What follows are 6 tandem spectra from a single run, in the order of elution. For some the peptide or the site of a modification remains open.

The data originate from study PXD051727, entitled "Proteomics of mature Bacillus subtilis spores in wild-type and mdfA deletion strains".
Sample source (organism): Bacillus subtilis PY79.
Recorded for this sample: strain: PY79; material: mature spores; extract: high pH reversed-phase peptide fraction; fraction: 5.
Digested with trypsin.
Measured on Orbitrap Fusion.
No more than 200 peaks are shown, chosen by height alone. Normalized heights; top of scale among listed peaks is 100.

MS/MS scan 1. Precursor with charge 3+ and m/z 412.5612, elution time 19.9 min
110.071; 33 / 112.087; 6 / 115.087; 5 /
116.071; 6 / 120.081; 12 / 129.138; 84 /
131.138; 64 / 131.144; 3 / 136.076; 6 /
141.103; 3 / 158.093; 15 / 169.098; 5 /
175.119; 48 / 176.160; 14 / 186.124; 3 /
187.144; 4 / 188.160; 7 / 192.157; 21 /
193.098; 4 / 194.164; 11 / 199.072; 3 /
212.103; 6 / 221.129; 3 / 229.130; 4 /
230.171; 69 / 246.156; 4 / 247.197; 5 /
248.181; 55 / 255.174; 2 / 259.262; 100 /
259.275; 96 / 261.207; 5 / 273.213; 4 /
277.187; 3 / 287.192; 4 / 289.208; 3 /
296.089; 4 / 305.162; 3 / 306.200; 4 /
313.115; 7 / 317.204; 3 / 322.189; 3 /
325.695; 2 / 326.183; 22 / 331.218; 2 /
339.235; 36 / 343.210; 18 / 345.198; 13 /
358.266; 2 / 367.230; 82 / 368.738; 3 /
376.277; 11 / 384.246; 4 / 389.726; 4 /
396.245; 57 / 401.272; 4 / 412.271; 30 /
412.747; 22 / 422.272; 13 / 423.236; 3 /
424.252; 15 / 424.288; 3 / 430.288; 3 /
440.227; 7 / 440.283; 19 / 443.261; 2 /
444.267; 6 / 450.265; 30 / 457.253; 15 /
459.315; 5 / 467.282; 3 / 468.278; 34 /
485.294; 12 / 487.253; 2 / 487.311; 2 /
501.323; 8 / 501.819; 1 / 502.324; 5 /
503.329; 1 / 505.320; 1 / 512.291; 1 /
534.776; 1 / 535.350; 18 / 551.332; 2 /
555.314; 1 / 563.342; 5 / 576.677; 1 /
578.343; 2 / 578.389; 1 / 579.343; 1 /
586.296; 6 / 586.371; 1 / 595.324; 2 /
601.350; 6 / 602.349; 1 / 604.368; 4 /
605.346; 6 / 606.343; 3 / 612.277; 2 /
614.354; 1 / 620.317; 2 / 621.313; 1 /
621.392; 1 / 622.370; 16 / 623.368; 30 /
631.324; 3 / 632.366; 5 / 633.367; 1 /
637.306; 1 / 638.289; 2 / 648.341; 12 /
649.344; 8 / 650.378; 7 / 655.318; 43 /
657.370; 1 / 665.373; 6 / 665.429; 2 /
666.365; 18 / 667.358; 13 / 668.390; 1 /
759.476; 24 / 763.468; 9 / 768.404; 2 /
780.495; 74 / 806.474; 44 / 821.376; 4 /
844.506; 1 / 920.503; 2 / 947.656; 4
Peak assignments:
mz,ion
175.12,y1 +R
246.16,y2 +A
343.21,y3 +P
457.25,y4 +N
229.13,y4 2+
586.30,y5 +E
655.32,y6 +S(-18.01)
768.40,y7 +L
367.23,b1 +(+229.16)-H
468.28,b2 +T
650.38,b4 +LS(-18.01)
325.70,b4 2+
158.09,y1-NH3
326.18,y3-NH3
440.23,y4-NH3
637.31,y6-H2O
638.29,y6-NH3
450.27,b2-H2O
487.25,b7-NH3 2+
339.24,a1
440.28,a2
313.12,S(-18.01)EN internal
110.07,imm H
112.09,imm R-NH3
230.17,cleaved tag
129.14,reporter ion
131.14,reporter ion
131.14,reporter ion
Possible peptides:
  (+229.16)-HTLS(-18.01)ENPAR (prob. 90%)
PTMs: a TMT 6/10/11-plex tag on the N-terminus and dehydration on S4

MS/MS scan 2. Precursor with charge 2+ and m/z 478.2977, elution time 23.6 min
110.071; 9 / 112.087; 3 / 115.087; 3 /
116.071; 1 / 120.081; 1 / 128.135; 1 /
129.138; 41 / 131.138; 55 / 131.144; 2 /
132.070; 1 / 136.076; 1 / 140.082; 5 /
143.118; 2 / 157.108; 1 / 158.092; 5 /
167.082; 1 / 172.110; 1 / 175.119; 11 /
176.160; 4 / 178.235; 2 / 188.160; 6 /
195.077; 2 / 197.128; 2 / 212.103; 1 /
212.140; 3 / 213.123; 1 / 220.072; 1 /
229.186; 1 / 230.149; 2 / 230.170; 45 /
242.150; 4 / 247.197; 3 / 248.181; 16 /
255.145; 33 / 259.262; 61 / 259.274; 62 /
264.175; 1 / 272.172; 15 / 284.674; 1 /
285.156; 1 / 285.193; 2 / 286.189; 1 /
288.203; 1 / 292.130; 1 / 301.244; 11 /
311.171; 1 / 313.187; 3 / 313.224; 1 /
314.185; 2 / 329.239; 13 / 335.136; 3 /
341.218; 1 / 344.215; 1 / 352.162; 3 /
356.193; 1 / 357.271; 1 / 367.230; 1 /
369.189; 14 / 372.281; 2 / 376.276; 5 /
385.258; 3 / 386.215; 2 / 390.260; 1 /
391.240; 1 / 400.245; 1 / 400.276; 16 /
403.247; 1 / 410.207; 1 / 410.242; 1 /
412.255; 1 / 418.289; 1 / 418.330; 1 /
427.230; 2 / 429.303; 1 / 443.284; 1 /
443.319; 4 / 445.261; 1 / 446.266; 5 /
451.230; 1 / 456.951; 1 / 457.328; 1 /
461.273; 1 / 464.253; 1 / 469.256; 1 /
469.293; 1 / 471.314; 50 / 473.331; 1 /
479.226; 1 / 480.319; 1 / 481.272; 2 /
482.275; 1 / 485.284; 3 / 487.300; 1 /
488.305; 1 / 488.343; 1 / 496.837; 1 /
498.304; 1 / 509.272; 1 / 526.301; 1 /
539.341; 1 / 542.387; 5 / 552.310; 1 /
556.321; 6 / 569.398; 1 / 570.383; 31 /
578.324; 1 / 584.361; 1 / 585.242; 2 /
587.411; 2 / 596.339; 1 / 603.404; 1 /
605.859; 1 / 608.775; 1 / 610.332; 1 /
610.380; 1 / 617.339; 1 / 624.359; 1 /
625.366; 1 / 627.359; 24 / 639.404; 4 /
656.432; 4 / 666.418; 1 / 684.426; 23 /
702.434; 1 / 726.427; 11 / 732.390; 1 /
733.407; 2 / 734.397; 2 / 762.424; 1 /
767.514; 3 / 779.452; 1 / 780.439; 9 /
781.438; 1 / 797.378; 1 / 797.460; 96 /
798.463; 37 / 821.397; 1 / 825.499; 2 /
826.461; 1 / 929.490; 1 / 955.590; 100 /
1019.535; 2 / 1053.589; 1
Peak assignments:
mz,ion
175.12,y1 +R
272.17,y2 +P
386.22,y3 +N
485.28,y4 +V
556.32,y5 +A
627.36,y6 +A
314.19,y6 2+
329.24,b1 +(+229.16)-V
400.28,b2 +A
471.31,b3 +A
570.38,b4 +V
684.43,b5 +N
157.11,y1-H2O
158.09,y1-NH3
255.15,y2-NH3
369.19,y3-NH3
610.33,y6-NH3
666.42,b5-H2O
301.24,a1
372.28,a2
443.32,a3
542.39,a4
656.43,a5
469.29,prec-H2O 2+
955.59,prec
242.15,AAV internal
285.16,AVN internal
311.17,VNP internal
356.19,AAVN internal
112.09,imm R-NH3
230.17,cleaved tag
128.14,reporter ion
129.14,reporter ion
131.14,reporter ion
131.14,reporter ion
Possible peptides:
  (+229.16)-VAAVNPR (prob. 99%)
PTMs: a TMT 6/10/11-plex tag on the N-terminus

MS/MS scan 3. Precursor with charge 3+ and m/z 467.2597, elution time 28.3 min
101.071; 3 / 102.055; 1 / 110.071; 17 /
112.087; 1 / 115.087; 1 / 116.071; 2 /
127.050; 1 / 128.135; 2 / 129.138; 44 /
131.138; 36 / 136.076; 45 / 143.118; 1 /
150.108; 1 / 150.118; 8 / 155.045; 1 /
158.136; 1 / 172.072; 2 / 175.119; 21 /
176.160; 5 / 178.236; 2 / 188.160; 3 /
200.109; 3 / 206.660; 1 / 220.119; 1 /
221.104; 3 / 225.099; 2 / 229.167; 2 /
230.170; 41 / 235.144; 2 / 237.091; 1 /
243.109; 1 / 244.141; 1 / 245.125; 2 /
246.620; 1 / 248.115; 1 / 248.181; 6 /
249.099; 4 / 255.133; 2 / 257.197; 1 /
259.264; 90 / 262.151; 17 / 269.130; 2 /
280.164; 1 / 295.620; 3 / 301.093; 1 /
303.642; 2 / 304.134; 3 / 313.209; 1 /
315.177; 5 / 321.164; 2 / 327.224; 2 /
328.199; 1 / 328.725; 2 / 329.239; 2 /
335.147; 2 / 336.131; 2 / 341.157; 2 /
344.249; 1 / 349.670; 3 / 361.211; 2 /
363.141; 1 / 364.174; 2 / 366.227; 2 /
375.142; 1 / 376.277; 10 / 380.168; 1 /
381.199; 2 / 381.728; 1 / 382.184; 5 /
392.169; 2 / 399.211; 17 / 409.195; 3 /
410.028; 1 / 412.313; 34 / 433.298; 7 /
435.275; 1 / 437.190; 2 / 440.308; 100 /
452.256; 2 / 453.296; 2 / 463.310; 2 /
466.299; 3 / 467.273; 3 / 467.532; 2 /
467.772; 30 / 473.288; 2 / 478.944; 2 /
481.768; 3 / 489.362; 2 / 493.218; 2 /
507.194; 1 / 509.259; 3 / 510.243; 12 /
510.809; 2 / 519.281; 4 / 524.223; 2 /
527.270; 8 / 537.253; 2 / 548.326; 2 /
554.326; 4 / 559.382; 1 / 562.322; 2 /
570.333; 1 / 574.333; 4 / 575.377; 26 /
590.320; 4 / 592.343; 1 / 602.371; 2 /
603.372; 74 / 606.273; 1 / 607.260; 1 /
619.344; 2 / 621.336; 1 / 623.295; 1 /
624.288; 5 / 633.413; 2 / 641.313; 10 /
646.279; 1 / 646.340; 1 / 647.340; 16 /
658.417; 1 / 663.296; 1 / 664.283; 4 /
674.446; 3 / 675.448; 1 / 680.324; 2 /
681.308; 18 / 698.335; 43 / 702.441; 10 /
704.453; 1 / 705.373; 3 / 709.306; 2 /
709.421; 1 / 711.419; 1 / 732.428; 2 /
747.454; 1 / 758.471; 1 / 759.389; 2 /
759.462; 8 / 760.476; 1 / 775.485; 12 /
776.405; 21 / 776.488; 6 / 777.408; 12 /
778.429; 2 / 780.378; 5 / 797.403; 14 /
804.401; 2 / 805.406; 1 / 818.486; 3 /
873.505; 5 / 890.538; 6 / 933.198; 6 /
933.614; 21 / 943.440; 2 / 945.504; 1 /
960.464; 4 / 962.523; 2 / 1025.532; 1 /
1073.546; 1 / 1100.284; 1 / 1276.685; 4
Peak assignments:
mz,ion
175.12,y1 +R
262.15,y2 +S
399.21,y3 +H
200.11,y3 2+
527.27,y4 +Q
641.31,y5 +N
321.16,y5 2+
698.34,y6 +G
349.67,y6 2+
797.40,y7 +V
960.46,y8 +Y
1073.55,y9 +L
327.22,b1 +(+229.16)-P
440.31,b2 +L
603.37,b3 +Y
702.44,b4 +V
759.46,b5 +G
873.51,b6 +N
244.14,y2-H2O
245.13,y2-NH3
381.20,y3-H2O
382.18,y3-NH3
509.26,y4-H2O
510.24,y4-NH3
255.13,y4-H2O 2+
624.29,y5-NH3
680.32,y6-H2O
681.31,y6-NH3
341.16,y6-NH3 2+
780.38,y7-NH3
943.44,y8-NH3
412.31,a2
575.38,a3
674.45,a4
172.07,GN internal
225.10,HS internal
243.11,NQ internal
380.17,NQH internal
437.19,GNQH internal
101.07,imm Q
110.07,imm H
112.09,imm R-NH3
136.08,imm Y
230.17,cleaved tag
128.14,reporter ion
129.14,reporter ion
131.14,reporter ion
675.45,a4 13C
Possible peptides:
  (+229.16)-PLYVGNQHSR (prob. 99%)
PTMs: a TMT 6/10/11-plex tag on the N-terminus

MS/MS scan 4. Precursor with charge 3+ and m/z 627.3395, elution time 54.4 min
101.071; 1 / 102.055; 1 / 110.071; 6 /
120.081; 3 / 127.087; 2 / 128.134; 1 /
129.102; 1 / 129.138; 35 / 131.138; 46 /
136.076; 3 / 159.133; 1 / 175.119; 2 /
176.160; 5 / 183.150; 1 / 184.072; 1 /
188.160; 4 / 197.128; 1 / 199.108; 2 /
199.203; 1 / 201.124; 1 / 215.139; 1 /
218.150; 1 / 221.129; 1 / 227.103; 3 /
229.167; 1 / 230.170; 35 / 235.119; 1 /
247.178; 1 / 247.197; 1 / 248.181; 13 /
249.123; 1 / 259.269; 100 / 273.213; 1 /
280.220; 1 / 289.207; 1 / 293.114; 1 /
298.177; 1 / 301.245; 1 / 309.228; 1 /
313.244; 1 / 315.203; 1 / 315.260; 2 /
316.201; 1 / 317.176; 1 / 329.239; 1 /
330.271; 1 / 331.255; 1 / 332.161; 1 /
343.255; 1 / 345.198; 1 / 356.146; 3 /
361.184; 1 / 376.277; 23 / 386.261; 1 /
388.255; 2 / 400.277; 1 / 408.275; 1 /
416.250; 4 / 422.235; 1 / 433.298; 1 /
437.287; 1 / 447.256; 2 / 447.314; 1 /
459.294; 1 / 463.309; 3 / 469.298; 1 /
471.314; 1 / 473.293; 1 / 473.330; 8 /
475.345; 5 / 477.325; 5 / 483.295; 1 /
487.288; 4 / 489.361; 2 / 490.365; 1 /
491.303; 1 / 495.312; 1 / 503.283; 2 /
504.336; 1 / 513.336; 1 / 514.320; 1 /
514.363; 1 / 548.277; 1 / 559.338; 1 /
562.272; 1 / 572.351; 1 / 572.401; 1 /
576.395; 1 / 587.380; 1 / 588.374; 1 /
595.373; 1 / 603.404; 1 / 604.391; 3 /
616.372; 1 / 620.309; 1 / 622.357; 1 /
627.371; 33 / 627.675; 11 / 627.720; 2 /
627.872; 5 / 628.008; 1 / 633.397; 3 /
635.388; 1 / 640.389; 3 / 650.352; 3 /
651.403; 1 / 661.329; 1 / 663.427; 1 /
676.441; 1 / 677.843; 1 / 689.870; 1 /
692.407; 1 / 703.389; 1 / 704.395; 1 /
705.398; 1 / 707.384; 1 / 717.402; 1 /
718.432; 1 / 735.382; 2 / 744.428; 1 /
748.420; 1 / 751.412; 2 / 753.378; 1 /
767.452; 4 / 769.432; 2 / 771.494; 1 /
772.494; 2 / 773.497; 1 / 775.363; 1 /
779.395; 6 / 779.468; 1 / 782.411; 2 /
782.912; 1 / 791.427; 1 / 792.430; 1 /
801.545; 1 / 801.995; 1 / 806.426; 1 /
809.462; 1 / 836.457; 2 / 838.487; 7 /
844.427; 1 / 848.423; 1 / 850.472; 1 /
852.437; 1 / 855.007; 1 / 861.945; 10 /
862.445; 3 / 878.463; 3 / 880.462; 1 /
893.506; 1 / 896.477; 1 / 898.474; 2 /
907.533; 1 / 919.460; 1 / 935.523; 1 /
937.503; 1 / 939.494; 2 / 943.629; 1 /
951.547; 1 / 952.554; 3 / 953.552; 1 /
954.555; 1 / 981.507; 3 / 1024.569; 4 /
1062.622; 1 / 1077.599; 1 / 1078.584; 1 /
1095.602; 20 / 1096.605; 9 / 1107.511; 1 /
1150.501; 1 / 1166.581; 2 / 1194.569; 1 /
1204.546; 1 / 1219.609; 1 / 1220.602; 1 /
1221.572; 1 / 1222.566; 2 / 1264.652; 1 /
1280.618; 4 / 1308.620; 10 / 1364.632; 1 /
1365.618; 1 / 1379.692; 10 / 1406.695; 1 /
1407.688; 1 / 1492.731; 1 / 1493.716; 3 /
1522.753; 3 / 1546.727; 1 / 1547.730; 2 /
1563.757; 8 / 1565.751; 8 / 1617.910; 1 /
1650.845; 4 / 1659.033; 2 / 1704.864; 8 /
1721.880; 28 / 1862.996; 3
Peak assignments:
mz,ion
376.28,y1 +K(+229.16)
473.33,y2 +P
572.40,y3 +V
1264.65,y9
782.41,y11 2+ +WL
503.28,b2 +(+229.16)-SW
616.37,b3 +L
744.43,b4 +Q
1194.57,b8
1308.62,b9 +N
1407.69,b10 +V
289.21,a1
588.37,a3
1166.58,a8
1280.62,a9
1379.69,a10
101.07,imm Q
230.17,cleaved tag
128.13,reporter ion
129.14,reporter ion
131.14,reporter ion
782.91,y11 2+ 13C
Possible peptides:
  (+229.16)-SWLQNENANVPK(+229.16) plus a sodium ion in place of a proton (+21.982 Da), site not determined (prob. 40%)

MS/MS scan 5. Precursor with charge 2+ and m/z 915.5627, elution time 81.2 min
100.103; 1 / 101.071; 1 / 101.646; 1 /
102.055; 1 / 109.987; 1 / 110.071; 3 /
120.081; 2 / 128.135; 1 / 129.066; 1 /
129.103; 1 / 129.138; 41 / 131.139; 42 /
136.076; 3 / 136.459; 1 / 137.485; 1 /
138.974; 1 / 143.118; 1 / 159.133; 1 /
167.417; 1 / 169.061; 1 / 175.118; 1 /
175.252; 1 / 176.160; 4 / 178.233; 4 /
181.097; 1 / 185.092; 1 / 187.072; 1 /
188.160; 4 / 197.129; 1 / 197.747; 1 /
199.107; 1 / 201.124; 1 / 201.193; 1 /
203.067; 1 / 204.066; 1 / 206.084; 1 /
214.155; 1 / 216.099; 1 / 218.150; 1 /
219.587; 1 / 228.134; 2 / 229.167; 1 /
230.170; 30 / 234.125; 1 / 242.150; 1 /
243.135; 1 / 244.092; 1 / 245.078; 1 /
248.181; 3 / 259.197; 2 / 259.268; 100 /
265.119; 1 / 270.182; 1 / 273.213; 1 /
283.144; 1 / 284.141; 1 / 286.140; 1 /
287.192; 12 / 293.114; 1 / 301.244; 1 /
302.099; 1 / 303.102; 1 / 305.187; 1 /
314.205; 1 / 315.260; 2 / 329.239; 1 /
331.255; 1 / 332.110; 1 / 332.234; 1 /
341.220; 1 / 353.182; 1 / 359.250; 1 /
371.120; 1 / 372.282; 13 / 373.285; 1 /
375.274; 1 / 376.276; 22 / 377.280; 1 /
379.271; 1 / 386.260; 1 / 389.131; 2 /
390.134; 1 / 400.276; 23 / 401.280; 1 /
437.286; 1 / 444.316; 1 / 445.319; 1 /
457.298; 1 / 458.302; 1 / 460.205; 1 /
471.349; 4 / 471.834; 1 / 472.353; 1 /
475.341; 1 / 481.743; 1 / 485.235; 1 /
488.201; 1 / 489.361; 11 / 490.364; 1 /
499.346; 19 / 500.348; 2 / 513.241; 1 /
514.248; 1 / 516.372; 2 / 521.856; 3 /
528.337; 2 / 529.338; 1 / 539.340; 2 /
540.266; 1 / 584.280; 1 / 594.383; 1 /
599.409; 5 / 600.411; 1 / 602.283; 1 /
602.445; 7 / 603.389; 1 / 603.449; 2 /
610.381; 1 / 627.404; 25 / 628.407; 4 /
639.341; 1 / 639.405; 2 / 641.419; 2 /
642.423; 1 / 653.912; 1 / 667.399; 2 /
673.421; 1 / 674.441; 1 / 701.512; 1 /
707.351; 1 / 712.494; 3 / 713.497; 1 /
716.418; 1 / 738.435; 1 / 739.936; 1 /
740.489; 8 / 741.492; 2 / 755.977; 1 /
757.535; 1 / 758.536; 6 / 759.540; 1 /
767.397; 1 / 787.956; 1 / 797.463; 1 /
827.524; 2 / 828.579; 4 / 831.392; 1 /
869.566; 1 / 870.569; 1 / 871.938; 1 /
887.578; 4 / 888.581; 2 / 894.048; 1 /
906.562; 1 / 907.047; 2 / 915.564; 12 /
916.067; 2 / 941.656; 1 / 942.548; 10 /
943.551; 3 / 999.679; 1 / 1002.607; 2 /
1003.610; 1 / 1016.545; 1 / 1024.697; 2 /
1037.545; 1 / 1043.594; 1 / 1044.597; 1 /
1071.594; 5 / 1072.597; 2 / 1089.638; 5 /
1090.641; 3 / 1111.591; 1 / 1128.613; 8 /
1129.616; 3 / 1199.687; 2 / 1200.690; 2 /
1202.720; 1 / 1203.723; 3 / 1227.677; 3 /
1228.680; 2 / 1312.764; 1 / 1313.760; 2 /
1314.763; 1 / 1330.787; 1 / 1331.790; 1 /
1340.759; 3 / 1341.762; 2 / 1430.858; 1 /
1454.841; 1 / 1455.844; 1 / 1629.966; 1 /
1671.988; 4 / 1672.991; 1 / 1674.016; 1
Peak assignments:
mz,ion
376.28,y1 +K(+229.16)
489.36,y2 +L
602.45,y3 +L
701.51,y4 +V
758.54,y5 +G
887.58,y6 +E
1002.61,y7 +D
1089.64,y8 +S
1202.72,y9 +I
1330.79,y10 +Q
287.19,b1 +(+229.16)-G
400.28,b2 +L
499.35,b3 +V
627.40,b4 +Q
740.49,b5 +I
827.52,b6 +S
942.55,b7 +D
1071.59,b8 +E
1128.61,b9 +G
1227.68,b10 +V
1340.76,b11 +L
359.25,y1-NH3
869.57,y6-H2O
1312.76,y10-H2O
1313.76,y10-NH3
610.38,b4-NH3
1111.59,b9-NH3
259.20,a1
372.28,a2
471.35,a3
599.41,a4
712.49,a5
1043.59,a8
1199.69,a10
169.06,EG-H2O internal
187.07,EG internal
201.12,IS internal
203.07,SD internal
214.16,QI-CO internal
228.13,VQ internal
242.15,QI internal
245.08,DE internal
270.18,GVL internal
286.14,EGV internal
302.10,DEG internal
332.11,SDE internal
341.22,LVQ internal
389.13,SDEG internal
101.07,imm Q
102.06,imm E
230.17,cleaved tag
128.14,reporter ion
129.14,reporter ion
131.14,reporter ion
303.10,DEG internal 13C
373.29,a2 13C
377.28,y1 13C
390.13,SDEG internal 13C
401.28,b2 13C
472.35,a3 13C
490.36,y2 13C
500.35,b3 13C
600.41,a4 13C
603.45,y3 13C
628.41,b4 13C
713.50,a5 13C
741.49,b5 13C
759.54,y5 13C
870.57,y6-H2O 13C
888.58,y6 13C
943.55,b7 13C
1003.61,y7 13C
1044.60,a8 13C
1072.60,b8 13C
1090.64,y8 13C
1129.62,b9 13C
1200.69,a10 13C
1203.72,y9 13C
1228.68,b10 13C
1314.76,y10-NH3 13C
1331.79,y10 13C
1341.76,b11 13C
Possible peptides:
  (+229.16)-GLVQISDEGVLLK(+229.16) isolated at M+1 (prob. 99%)
PTMs: a TMT 6/10/11-plex tag on the N-terminus and a TMT 6/10/11-plex tag on K13

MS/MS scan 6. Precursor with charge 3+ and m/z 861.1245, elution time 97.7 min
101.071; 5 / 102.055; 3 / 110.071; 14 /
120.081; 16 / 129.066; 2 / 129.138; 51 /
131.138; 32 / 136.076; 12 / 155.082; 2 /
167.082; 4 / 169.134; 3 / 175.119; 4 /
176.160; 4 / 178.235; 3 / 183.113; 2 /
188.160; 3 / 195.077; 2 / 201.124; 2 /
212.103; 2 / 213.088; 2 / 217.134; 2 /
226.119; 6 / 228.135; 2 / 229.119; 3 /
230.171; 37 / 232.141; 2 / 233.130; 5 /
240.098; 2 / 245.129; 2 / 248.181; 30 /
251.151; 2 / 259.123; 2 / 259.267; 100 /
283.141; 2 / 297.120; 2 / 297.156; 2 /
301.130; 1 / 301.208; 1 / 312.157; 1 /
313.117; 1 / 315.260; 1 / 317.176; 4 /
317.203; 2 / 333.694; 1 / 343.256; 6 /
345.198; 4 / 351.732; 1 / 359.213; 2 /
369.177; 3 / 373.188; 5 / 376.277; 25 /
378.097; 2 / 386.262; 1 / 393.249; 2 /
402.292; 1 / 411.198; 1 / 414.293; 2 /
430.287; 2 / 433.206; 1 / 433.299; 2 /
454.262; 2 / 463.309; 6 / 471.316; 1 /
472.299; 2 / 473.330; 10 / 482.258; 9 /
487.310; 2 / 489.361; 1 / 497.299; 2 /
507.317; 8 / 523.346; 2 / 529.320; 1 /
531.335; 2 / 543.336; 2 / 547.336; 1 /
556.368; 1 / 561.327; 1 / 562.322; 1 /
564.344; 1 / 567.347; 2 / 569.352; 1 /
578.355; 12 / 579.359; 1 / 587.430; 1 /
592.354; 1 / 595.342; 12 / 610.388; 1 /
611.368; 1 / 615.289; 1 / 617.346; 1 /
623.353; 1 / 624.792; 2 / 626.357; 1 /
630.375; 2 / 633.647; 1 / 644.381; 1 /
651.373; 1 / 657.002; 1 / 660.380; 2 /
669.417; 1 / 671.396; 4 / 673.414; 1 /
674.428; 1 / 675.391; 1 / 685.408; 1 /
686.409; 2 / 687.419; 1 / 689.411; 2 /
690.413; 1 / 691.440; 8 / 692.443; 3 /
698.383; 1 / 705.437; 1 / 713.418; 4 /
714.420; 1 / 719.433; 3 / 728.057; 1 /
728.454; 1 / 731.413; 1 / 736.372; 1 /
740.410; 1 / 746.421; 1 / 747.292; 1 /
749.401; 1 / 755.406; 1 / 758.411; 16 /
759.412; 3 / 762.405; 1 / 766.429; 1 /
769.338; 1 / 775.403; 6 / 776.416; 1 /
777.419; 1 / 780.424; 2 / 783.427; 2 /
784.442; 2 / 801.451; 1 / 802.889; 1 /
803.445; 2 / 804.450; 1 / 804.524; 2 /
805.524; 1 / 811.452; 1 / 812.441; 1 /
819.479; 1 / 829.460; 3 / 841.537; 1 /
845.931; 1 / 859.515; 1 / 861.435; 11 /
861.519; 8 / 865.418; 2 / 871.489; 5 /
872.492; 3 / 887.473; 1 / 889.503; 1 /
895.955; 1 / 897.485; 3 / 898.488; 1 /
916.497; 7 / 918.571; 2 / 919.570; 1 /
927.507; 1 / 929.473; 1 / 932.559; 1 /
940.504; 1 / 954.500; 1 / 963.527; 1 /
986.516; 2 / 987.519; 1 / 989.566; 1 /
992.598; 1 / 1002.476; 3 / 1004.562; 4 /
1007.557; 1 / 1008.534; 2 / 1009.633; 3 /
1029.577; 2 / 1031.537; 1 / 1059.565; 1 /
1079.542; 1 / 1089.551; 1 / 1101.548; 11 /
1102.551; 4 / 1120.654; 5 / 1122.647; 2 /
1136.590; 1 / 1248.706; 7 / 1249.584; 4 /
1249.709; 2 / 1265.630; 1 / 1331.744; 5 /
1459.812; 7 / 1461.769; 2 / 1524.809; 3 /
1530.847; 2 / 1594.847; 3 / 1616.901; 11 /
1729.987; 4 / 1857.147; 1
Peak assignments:
mz,ion
376.28,y1 +K(+229.16)
507.32,y2 +M
578.36,y3 +A
691.44,y4 +L
804.52,y5 +L
918.57,y6 +N
345.20,b1 +(+229.16)-D
482.26,b2 +H
595.34,b3 +L
758.41,b4 +Y
871.49,b5 +L
986.52,b6 +N(+0.98)
1101.55,b7 +D
624.79,b8 2+ +M(+15.99)
561.33,y3-NH3
845.93,y12-H2O 2+
317.20,a1
454.26,a2
567.35,a3
378.10,N(+0.98)DM(+15.99) internal
110.07,imm H
136.08,imm Y
230.17,cleaved tag
129.14,reporter ion
131.14,reporter ion
579.36,y3 13C
692.44,y4 13C
759.41,b4 13C
805.52,y5 13C
872.49,b5 13C
919.57,y6 13C
987.52,b6 13C
1102.55,b7 13C
Possible peptides:
  (+229.16)-DHLYLN(+0.98)DM(+15.99)LNWNLLAMK(+229.16) isolated at M+2 (prob. 90%)
PTMs: a TMT 6/10/11-plex tag on the N-terminus, deamidation on N6, oxidation on M8 and a TMT 6/10/11-plex tag on K17